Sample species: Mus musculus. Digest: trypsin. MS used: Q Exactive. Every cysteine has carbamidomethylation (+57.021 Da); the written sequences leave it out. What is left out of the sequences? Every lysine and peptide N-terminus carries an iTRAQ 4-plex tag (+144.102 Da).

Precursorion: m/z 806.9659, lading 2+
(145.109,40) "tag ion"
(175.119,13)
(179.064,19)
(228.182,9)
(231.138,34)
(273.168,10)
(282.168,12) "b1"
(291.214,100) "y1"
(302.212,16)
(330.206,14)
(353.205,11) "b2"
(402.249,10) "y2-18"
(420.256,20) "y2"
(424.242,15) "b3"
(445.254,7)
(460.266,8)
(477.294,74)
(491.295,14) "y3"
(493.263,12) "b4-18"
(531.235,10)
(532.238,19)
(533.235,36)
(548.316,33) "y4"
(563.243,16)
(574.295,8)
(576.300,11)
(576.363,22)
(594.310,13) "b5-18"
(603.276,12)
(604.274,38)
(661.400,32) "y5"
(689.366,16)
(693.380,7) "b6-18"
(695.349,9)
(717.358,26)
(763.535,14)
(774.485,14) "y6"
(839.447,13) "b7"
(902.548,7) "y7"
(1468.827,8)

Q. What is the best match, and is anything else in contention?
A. HAASTVQILGAEK, 99%